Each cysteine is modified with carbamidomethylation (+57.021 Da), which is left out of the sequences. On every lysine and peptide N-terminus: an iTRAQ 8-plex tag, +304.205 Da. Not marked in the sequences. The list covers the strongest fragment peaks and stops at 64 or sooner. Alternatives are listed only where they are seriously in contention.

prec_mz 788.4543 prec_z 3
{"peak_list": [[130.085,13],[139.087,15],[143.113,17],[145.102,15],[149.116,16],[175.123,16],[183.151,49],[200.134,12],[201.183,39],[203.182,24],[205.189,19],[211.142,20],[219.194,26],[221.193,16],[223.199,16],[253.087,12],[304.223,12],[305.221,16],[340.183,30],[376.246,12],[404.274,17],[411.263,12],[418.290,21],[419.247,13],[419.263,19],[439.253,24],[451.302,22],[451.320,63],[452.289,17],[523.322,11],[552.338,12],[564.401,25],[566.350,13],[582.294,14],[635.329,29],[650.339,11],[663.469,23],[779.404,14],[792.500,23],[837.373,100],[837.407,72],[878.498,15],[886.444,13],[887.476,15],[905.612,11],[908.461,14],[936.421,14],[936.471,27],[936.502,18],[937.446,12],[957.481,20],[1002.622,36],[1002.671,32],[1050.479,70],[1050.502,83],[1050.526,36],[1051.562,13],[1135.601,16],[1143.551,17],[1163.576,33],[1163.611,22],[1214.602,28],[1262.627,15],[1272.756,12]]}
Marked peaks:
| m/z | ion |
|---|---|
| 451.320 | y1 |
| 564.401 | y2 |
| 663.469 | y3 |
| 792.500 | y4 |
| 905.612 | y5 |
| 419.263 | b1 |
| 635.329 | b3 |
| 837.373 | b5 |
| 936.471 | b6 |
| 1050.502 | b7 |
| 1163.576 | b8 |
| 908.461 | a6 |
| 340.183 | internal PLE |
| 439.253 | internal VPLE |
| 552.338 | internal PLEVI |
Call: NTDSDVNLVVPLEVIK - confident, 99%
Chemical formula: C91[13C]14H179N25[15N]2O33; Error: -6.7 ppm; Intensity explained: 34%; Backbone bonds with an ion: 11 of 15; Source protein: Cap-specific mRNA (nucleoside-2'-O-)-methyltransferase 1 (CMTR1, A0ABI7YKI2); Residues: 476-491; Protein's organism: Felis catus; Neutral mass: 2362.341 Da; Residues the ladder does not order: T2-D3, S4-D5, V9-P11

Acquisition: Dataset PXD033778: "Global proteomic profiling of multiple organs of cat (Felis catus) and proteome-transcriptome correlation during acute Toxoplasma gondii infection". The sample was prepared from Felis catus. Sample details: time: 7 days post-infection. Proteolysis: trypsin. The spectra were recorded on TripleTOF 5600.